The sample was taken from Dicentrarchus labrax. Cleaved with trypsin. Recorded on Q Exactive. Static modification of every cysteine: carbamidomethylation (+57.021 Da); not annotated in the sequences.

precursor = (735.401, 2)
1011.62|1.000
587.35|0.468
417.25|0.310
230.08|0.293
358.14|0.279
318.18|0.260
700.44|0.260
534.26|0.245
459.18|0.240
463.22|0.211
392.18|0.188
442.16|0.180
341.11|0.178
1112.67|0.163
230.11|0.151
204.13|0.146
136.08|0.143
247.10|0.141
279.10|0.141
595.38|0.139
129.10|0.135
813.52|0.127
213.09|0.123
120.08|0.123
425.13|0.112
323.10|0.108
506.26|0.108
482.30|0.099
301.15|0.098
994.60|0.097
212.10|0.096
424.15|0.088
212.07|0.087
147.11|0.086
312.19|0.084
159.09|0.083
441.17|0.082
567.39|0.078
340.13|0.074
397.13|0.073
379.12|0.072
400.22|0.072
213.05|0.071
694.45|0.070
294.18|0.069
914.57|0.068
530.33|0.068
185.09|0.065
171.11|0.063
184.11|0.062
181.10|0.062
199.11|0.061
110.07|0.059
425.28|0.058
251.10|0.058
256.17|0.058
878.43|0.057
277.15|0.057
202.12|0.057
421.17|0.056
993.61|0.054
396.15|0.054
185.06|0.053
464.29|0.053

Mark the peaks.
147.11 y1; 204.13 y2; 318.18 y3; 417.25 y4; 530.33 y5; 587.35 y6; 700.44 y7; 813.52 y8; 914.57 y9; 1011.62 y10; 1112.67 y11; 230.08 b2; 358.14 b3; 459.18 b4; 129.10 y1-H2O; 301.15 y3-NH3; 400.22 y4-NH3; 993.61 y10-H2O; 994.60 y10-NH3; 212.07 b2-H2O; 213.05 b2-NH3; 340.13 b3-H2O; 341.11 b3-NH3; 441.17 b4-H2O; 442.16 b4-NH3; 171.11 internal LG; 181.10 internal TP-H2O; 199.11 internal TP; 202.12 internal QT-CO; 212.10 internal QT-H2O; 230.11 internal QT; 294.18 internal PTL-H2O; 312.19 internal PTL; 425.28 internal PTLL; 482.30 internal PTLLG; 595.38 internal PTLLGI

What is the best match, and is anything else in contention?
DNQTPTLLGIVNGK 99%